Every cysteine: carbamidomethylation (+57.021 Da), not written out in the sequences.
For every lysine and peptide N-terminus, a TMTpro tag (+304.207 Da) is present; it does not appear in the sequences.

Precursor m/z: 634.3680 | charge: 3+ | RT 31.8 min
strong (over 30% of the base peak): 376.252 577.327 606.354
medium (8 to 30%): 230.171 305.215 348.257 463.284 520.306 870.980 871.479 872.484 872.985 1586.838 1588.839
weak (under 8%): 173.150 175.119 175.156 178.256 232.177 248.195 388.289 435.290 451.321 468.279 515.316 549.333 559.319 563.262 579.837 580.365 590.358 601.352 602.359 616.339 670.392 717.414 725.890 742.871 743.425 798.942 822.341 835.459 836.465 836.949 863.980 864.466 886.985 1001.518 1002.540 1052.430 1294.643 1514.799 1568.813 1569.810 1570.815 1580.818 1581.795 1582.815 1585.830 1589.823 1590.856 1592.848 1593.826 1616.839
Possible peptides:
1) YKEEYEK (90%)
Modifications: only the fixed ones | Theoretical neutral mass: 1900.0764 Da | Error: +3.1 ppm | Explained intensity: 7% | Protein: Nebulin-related-anchoring protein (Nrap, Q80XB4) | Protein's organism: Mus musculus
Interpreted peaks: 305.215: intact tag, 451.321: y1, 468.279: b1, 515.316: b3^2, 579.837: b4^2, 580.365: y2, 717.414: y6^2, 725.890: b6^2, 743.425: y3, 1001.518: y5

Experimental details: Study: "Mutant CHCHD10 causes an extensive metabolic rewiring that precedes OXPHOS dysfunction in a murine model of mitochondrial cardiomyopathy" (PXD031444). The analysed material came from Mus musculus. Sample details: material: heart. The protease used was trypsin. Precursors were fragmented using HCD; instrument: Orbitrap Fusion Lumos.